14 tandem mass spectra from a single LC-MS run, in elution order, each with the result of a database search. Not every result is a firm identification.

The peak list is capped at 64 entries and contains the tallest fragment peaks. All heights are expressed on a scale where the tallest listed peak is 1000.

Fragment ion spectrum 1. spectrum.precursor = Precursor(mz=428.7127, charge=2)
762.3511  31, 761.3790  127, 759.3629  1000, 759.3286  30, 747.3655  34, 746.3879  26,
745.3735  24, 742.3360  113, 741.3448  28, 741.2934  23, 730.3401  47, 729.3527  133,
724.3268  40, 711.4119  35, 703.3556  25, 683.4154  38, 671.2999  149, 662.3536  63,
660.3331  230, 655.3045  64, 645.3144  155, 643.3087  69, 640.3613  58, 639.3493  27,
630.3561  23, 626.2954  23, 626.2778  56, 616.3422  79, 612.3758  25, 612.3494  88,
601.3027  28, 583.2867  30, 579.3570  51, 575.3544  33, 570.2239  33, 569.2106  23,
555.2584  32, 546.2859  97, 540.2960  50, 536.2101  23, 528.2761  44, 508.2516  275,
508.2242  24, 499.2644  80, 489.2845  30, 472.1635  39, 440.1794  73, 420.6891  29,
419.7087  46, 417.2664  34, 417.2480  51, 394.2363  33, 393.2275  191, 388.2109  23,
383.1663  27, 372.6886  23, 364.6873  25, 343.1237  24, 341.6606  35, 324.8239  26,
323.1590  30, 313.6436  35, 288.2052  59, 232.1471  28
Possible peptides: unassigned
Observed mass: 855.411 Da

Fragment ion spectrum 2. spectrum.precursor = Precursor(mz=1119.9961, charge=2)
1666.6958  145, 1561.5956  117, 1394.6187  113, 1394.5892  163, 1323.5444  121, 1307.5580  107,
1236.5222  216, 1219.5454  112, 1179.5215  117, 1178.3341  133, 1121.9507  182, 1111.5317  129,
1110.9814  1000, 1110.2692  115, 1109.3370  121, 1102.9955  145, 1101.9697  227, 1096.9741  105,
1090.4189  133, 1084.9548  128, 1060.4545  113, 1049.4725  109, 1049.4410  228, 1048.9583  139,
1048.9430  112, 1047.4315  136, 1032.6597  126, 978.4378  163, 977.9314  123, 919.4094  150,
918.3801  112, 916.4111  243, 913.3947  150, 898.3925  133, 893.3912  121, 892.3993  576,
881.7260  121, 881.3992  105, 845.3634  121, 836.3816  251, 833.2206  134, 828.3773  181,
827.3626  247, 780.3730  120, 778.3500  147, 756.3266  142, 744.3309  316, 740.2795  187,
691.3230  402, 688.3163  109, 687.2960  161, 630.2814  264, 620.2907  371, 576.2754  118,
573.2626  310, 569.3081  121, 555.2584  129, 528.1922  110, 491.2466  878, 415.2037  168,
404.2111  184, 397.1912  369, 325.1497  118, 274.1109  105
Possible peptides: no peptide assigned
Observed mass: 2237.978 Da

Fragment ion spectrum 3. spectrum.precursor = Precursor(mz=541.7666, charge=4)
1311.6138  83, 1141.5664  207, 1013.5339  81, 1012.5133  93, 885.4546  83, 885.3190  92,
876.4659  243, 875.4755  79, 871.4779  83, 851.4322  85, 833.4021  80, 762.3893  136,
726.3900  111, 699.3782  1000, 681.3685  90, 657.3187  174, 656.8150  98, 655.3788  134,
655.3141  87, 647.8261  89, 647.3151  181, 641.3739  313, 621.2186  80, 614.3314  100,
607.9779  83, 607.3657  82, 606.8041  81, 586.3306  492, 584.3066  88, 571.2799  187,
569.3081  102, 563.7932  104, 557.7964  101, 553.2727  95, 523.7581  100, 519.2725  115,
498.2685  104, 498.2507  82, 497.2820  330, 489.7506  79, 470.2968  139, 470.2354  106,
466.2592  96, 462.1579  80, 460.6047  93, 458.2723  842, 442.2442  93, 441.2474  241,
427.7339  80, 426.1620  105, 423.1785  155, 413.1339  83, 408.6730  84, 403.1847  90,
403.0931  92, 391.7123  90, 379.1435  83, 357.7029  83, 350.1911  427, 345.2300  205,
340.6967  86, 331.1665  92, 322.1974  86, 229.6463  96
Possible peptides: not identified
Observed mass: 2163.037 Da

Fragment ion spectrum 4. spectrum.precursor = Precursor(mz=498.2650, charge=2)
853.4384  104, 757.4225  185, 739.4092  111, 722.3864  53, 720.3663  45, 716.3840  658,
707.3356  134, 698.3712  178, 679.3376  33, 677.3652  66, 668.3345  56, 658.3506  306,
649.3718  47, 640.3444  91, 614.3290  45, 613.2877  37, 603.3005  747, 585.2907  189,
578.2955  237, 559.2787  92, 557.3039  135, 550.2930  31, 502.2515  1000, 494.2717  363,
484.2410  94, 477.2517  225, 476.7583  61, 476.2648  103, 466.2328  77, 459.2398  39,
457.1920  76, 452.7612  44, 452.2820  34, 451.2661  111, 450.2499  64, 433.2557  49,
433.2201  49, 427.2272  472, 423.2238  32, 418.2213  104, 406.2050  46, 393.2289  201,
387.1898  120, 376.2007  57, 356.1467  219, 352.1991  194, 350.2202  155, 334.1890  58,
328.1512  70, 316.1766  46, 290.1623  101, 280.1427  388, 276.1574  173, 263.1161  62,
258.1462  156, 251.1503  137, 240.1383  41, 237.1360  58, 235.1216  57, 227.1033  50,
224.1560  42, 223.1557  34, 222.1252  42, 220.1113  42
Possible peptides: unidentified
Observed mass: 994.515 Da

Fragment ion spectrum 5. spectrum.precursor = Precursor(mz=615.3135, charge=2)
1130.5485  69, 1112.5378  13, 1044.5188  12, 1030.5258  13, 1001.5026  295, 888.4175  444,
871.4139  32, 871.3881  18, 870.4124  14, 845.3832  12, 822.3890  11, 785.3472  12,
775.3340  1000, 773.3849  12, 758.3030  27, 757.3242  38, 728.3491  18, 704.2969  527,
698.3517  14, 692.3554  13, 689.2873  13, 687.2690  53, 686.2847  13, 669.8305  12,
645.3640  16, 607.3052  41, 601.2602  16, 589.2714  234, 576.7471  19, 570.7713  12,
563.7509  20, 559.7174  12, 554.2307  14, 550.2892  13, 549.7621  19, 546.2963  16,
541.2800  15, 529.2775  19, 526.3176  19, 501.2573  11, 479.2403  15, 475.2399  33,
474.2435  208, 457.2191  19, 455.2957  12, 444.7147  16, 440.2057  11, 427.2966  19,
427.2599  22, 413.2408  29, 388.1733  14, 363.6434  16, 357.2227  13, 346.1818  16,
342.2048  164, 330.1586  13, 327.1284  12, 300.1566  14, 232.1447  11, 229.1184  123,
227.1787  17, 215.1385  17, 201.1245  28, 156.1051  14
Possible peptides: none found
Observed mass: 1228.612 Da

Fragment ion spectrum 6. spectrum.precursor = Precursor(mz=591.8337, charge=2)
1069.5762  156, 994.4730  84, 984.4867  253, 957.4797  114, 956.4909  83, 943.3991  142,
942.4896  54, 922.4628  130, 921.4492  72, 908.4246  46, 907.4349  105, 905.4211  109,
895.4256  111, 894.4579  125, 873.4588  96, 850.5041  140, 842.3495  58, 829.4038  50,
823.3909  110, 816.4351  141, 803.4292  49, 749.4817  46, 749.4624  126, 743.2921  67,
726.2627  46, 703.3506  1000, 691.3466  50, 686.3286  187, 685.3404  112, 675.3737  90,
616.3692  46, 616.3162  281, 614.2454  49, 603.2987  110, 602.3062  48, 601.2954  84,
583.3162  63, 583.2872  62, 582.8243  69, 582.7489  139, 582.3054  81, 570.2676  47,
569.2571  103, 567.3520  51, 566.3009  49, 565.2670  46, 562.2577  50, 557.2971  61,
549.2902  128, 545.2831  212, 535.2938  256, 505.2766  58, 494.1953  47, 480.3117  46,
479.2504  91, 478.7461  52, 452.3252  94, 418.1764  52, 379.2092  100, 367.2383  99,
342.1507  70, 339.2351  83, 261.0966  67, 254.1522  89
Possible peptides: no confident match
Observed mass: 1181.653 Da

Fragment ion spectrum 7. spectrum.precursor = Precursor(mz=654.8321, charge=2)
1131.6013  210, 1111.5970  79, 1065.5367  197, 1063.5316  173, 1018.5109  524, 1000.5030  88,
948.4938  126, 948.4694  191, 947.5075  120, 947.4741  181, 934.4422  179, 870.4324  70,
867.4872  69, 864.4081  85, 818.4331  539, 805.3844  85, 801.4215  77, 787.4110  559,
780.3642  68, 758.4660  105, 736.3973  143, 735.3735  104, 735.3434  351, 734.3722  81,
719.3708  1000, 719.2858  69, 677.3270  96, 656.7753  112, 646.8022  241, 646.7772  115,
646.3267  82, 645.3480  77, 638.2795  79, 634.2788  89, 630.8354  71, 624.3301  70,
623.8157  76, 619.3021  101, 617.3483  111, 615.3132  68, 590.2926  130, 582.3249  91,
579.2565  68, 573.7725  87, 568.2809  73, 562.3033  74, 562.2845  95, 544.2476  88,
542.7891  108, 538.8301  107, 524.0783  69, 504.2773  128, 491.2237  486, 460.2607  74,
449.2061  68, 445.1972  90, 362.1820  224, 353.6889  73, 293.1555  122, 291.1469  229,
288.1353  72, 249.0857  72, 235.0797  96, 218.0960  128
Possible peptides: not identified
Observed mass: 1307.650 Da

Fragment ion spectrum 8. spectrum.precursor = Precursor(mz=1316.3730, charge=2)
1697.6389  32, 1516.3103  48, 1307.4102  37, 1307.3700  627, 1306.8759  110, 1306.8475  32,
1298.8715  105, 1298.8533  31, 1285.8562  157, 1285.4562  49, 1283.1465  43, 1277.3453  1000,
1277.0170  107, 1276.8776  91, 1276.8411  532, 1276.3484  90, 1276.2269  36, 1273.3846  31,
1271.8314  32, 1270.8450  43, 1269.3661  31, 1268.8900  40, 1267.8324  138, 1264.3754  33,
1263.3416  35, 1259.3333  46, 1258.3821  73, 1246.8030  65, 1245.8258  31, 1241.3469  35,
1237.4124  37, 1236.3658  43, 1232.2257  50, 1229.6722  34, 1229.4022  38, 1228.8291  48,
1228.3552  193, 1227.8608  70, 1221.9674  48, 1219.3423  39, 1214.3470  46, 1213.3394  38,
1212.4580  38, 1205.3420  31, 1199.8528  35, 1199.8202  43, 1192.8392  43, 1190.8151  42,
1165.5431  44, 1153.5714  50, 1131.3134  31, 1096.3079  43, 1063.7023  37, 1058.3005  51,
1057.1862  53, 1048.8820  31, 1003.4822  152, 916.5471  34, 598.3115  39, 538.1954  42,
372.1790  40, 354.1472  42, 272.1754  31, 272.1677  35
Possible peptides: unknown
Observed mass: 2630.731 Da

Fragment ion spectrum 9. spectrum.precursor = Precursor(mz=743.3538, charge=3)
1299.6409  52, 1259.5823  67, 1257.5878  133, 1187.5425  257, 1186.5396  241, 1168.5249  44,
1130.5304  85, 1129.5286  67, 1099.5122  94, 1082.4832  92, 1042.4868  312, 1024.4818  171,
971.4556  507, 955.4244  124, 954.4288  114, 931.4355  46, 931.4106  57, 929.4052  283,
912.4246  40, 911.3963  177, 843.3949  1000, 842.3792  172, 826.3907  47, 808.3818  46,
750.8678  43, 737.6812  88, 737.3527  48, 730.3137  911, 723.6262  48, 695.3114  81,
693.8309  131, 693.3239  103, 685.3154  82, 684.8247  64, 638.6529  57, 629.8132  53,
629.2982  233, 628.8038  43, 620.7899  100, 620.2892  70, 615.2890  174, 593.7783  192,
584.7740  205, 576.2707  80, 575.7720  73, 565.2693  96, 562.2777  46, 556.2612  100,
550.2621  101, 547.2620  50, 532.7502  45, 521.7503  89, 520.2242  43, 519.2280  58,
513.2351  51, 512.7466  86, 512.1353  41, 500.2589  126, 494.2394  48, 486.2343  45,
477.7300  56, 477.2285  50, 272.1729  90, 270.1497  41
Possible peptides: none found
Observed mass: 2227.040 Da

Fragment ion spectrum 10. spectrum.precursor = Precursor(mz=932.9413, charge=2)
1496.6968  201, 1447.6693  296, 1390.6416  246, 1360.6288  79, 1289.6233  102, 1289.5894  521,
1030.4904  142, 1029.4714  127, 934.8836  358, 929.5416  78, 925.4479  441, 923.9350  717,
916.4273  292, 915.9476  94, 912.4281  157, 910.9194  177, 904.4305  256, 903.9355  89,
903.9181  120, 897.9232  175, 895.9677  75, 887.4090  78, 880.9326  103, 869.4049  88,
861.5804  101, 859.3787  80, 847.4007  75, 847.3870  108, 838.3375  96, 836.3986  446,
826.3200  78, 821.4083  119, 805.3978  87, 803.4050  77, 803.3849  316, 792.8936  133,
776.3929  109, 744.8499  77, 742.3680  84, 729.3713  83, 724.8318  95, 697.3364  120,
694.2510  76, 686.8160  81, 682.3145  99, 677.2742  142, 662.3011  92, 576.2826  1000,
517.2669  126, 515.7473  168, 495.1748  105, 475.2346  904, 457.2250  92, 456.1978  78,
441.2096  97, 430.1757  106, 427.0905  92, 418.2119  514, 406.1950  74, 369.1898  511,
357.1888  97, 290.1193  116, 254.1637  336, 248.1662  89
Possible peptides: unassigned
Observed mass: 1863.868 Da

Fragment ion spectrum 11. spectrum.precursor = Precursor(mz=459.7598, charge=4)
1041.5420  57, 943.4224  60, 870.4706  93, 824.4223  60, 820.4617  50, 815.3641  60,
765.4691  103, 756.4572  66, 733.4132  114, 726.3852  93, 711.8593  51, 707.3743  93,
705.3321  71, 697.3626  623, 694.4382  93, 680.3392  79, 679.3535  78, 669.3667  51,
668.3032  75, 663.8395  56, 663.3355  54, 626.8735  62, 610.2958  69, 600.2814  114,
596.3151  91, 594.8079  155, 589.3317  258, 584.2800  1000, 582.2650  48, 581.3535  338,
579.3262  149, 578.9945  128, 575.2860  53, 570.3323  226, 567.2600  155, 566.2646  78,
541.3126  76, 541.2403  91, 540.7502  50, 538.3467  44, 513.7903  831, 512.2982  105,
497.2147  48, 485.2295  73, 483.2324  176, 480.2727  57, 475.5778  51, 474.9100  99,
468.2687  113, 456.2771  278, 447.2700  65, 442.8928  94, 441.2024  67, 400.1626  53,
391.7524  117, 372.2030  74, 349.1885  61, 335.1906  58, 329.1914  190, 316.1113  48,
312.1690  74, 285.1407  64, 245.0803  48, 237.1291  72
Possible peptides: {"FADIHIIGDINIRPNK": "60%", "anything else": "40%"}
Observed mass: 1835.010 Da
Peak labels:
349.19	b6(2+)
513.79	y9(2+)
570.33	y10(2+)
584.28	b5
596.32	b11-H2O(2+)
626.87	y11(2+)
679.35	b6-H2O
697.36	b6

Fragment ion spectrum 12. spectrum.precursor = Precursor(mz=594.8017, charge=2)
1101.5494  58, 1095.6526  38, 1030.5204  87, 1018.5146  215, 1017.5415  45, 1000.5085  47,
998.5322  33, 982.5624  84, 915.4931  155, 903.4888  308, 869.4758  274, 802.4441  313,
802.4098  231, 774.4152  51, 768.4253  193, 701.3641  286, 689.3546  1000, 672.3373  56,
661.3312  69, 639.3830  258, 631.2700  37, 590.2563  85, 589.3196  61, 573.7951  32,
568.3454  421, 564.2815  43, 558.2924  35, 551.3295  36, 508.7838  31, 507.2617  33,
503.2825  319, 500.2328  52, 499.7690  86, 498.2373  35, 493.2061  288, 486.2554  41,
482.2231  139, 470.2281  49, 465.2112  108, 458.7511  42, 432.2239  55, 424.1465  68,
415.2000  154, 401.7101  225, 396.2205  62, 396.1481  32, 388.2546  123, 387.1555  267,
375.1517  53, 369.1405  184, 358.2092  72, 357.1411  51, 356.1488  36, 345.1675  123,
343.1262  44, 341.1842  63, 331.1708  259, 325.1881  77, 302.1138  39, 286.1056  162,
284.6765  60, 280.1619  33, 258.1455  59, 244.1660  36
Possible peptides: unassigned
Observed mass: 1187.589 Da

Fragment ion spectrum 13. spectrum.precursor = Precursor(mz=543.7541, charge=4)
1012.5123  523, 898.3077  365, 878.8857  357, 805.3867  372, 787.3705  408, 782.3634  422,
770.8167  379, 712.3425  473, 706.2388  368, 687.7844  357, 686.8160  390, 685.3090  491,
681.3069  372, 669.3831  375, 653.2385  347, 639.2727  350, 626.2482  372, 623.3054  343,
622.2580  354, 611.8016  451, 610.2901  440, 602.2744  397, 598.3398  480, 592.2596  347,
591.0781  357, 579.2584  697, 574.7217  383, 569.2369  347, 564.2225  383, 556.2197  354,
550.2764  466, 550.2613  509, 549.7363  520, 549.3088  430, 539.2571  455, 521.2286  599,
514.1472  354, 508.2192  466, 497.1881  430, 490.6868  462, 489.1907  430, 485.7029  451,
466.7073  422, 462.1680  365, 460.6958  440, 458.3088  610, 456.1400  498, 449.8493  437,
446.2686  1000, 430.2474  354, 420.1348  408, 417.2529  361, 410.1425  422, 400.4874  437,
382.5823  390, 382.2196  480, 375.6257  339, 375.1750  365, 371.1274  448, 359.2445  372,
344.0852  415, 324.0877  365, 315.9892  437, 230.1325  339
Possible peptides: unknown
Observed mass: 2170.987 Da

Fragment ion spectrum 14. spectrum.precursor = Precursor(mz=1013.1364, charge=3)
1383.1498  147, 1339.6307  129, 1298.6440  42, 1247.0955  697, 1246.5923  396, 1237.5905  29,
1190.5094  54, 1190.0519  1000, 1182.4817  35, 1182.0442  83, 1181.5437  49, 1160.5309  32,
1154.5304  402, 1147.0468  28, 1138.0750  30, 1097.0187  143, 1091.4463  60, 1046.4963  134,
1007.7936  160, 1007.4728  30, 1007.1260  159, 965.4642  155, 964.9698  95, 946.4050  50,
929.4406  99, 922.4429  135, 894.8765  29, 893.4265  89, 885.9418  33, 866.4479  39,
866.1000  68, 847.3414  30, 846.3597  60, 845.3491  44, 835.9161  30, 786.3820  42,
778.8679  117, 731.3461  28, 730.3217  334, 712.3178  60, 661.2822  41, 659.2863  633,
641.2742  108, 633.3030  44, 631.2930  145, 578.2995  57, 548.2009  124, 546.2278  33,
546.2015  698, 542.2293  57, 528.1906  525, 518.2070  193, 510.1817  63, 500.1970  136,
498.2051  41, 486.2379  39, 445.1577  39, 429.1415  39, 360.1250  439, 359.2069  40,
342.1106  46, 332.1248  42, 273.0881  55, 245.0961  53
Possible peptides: unidentified
Observed mass: 3036.387 Da

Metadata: Organism(s): Homo sapiens. Sample details: material: cerebral cortex; clinical group: chronic traumatic encephalopathy; extract: sarkosyl-insoluble fraction. The proteins were cleaved with trypsin. Data were collected on timsTOF Pro.